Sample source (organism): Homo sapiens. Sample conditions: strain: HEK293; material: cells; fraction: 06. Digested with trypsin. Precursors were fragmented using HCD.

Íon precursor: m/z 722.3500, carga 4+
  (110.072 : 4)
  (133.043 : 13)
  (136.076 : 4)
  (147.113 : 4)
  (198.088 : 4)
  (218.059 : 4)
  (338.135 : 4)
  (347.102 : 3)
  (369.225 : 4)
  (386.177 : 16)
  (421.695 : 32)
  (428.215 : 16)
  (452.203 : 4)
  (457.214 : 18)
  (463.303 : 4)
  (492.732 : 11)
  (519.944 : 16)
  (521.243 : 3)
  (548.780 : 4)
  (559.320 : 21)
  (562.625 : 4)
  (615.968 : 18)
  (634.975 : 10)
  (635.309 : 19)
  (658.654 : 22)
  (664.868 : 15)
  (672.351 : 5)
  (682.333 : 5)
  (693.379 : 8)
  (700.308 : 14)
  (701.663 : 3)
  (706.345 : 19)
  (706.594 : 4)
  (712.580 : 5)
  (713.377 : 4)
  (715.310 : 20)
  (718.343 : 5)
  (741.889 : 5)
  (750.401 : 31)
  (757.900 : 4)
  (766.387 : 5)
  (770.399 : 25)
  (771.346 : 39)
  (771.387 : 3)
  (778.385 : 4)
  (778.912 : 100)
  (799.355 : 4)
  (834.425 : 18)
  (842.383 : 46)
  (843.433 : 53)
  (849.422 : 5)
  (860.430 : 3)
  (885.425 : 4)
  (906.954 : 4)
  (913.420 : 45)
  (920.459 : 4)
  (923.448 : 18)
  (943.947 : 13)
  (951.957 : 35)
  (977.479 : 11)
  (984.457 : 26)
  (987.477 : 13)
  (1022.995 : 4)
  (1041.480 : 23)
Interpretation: [Acetyl]-M[Oxidation]DRPAAAAAAGC[Carbamidomethyl]EGGGGPNPGPAGGRRPPR
Match confidence: high
Molecular formula: C116H188N44O39S2; Calculated monoisotopic mass: 2885.3522 Da; Error: +6.5 ppm; Bonds covered: 13 of 29; Protein match: Phosphatidylinositol-3-phosphate phosphatase MTMR1 (MTMR1, Q13613)
Peak assignments:
  (110.072 : 4) (unknown)
  (133.043 : 13) (imm(C(cam)))
  (136.076 : 4) (unknown)
  (147.113 : 4) (unknown)
  (198.088 : 4) (unknown)
  (218.059 : 4) (int(GC[Carbamidomethyl]))
  (338.135 : 4) (unknown)
  (347.102 : 3) (int(GC[Carbamidomethyl]E))
  (369.225 : 4) (y3)
  (386.177 : 16) (b7^2)
  (421.695 : 32) (b8^2)
  (428.215 : 16) (unknown)
  (452.203 : 4) (unknown)
  (457.214 : 18) (b9^2)
  (463.303 : 4) (unknown)
  (492.732 : 11) (b10^2)
  (519.944 : 16) (unknown)
  (521.243 : 3) (b11^2)
  (548.780 : 4) (unknown)
  (559.320 : 21) (y11^2)
  (562.625 : 4) (y18^3)
  (615.968 : 18) (y19^3)
  (634.975 : 10) (y20^3)
  (635.309 : 19) (y20^3 M+1)
  (658.654 : 22) (y21^3)
  (664.868 : 15) (y13^2)
  (672.351 : 5) (unknown)
  (682.333 : 5) (y22^3)
  (693.379 : 8) (y14^2)
  (700.308 : 14) (b6)
  (701.663 : 3) (unknown)
  (706.345 : 19) (prec-CH4SO^4)
  (706.594 : 4) (prec-CH4SO^4 M+1)
  (712.580 : 5) (unknown)
  (713.377 : 4) (y15-NH3^2)
  (715.310 : 20) (unknown)
  (718.343 : 5) (unknown)
  (741.889 : 5) (y16-NH3^2)
  (750.401 : 31) (y16^2)
  (757.900 : 4) (unknown)
  (766.387 : 5) (unknown)
  (770.399 : 25) (y17-NH3^2)
  (771.346 : 39) (b7)
  (771.387 : 3) (unknown)
  (778.385 : 4) (b8-CH4SO)
  (778.912 : 100) (y17^2)
  (799.355 : 4) (unknown)
  (834.425 : 18) (y18-H2O^2)
  (842.383 : 46) (b8)
  (843.433 : 53) (y18^2)
  (849.422 : 5) (b9-CH4SO)
  (860.430 : 3) (unknown)
  (885.425 : 4) (a9)
  (906.954 : 4) (unknown)
  (913.420 : 45) (b9)
  (920.459 : 4) (b10-CH4SO)
  (923.448 : 18) (y19^2)
  (943.947 : 13) (unknown)
  (951.957 : 35) (y20^2)
  (977.479 : 11) (b11-CH4SO)
  (984.457 : 26) (b10)
  (987.477 : 13) (y21^2)
  (1022.995 : 4) (y22^2)
  (1041.480 : 23) (b11)